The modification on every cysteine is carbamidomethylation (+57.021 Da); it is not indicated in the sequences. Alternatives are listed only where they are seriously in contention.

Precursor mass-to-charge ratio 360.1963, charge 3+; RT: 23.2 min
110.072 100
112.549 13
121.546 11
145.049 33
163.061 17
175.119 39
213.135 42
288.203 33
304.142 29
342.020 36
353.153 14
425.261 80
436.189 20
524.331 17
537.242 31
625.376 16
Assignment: HGTGTTVHIR
Certainty: 99%
Other candidates: n/a
Formula: C45H75N17O14
Monoisotopic mass: 1077.5679 Da
Mass error: -0.8 ppm
Share of listed intensity explained: 74%
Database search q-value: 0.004
Precursor neutral mass: 1077.567 Da
Specificity: one end was not made by the enzyme
Stretches of unproven order: H1-G4
Ion assignments:
- 110.072: Imm-H
- 175.119: y1
- 213.135: y3 2+
- 288.203: y2
- 353.153: b4
- 425.261: y3
- 436.189: b5-H2O
- 524.331: y4
- 537.242: b6-H2O
- 625.376: y5

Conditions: Digestion enzyme: trypsin. Frag. method: HCD.